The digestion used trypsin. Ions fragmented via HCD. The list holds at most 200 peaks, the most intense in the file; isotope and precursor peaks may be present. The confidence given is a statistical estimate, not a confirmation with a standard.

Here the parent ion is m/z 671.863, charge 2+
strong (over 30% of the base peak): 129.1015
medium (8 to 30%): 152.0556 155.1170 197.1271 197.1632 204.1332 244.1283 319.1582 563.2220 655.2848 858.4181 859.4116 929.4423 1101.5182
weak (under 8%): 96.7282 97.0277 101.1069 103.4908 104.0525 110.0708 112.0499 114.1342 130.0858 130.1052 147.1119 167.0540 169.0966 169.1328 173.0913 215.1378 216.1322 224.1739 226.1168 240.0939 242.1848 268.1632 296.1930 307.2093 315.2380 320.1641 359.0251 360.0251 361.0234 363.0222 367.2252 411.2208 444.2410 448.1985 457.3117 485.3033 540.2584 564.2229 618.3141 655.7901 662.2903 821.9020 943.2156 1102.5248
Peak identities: 101.1069 = a1; 129.1015 = y1-H2O; 130.0858 = y1-NH3; 130.1052 = y1-H2O iso1; 147.1119 = y1; 204.1332 = y2; 224.1739 = b2-H2O; 226.1168 = int TAA-H2O; 242.1848 = b2; 244.1283 = int TAA; 268.1632 = int APV; 296.1930 = int PVV; 315.2380 = a3; 319.1582 = y3; 320.1641 = y3 iso1; 411.2208 = int PVVD; 448.1985 = y4; 457.3117 = a5; 485.3033 = b5; 540.2584 = int PVVDE; 563.2220 = y5; 564.2229 = y5 iso1; 655.2848 = int PVVDEN[Deamidated]; 662.2903 = y6; 858.4181 = y8; 929.4423 = y9; 1101.5182 = y11; 1102.5248 = y11 iso1
Interpretation: KITAAPVVDEN[Deamidated]GK (secure)
PTMs: deamidation on N11 | Molecular formula: C58H99N15O21 | Monoisotopic mass: 1341.7140 Da | Share of listed intensity explained: 70% | Backbone bonds with an ion: 9 of 12 | Neutral mass: 1341.711 Da | Order not fixed by the main ion series: K1-I2, T3-A4, P6-V7